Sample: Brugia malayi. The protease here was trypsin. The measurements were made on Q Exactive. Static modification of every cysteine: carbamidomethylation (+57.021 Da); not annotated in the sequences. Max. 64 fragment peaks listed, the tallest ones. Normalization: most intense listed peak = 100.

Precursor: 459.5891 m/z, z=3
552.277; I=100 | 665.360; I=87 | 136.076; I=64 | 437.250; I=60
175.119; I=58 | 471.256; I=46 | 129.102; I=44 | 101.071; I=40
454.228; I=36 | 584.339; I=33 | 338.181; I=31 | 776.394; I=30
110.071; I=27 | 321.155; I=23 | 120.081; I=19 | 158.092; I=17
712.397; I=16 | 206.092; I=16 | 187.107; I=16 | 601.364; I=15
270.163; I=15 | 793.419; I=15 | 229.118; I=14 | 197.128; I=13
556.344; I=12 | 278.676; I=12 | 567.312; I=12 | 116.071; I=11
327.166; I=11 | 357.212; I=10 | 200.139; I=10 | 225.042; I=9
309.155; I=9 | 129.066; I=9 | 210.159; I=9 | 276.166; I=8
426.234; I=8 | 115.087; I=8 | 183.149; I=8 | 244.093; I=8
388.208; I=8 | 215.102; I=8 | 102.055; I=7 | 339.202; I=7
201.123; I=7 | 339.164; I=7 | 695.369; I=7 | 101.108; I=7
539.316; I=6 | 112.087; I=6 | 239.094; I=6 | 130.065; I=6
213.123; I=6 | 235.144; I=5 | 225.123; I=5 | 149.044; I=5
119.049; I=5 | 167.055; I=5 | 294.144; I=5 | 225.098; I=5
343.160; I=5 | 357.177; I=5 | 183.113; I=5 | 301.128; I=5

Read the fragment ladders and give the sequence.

The precursor ion (m/z 459.5891, charge 3+) has a neutral mass of 1375.745 Da.

y ions read from the C-terminal end; the starting point is water plus a proton (19.018):
y1 175.119: +156.101 = R
y2 338.181: +163.062 = Y
y3 437.250: +99.069 = V
y4 552.277: +115.027 = D
y5 665.360: +113.083 = L/I
y6 793.419: +128.059 = Q
What remains between the final y ion and the whole peptide (MH+)? 583.33 = an unresolved gap

b ions in order from the N-terminus, measured from a proton (1.007):
b? 357.212: +356.205 = an unresolved gap
b? 471.256: +114.044 = N
b? 584.339: +113.083 = L/I
b? 712.397: +128.058 = Q

These steps get as far as <gap 356.205>NLQLDVYR, leaving the gaps open. Mass does not tell L from I, so L stands for either.

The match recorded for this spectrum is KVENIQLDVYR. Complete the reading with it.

356.205 = KVE (calculated 356.206)
The peptide's calculated mass is 1375.746 Da.

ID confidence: very high, 99%
Identified fragments:
- Imm-Q, 101.071
- a1, 101.108
- Imm-E, 102.055
- Imm-R-NH3, 112.087
- Imm-Y, 136.076
- y1-NH3, 158.092
- y1, 175.119
- int(DV-CO), 187.107
- int(VE-CO), 201.123
- b2-H2O, 210.159
- int(DV), 215.102
- int(VE), 229.118
- int(EN), 244.093
- y2-NH3, 321.155
- y2, 338.181
- int(ENI-H2O), 339.164
- b3-H2O, 339.202
- int(VEN), 343.160
- int(ENI), 357.177
- b3, 357.212
- y6-H2O++, 388.208
- y3, 437.250
- b4-NH3, 454.228
- b4, 471.256
- y4, 552.277
- a5, 556.344
- b5-NH3, 567.312
- b5, 584.339
- y5, 665.360
- b6-NH3, 695.369
- b6, 712.397
- y6-NH3, 776.394
- y6, 793.419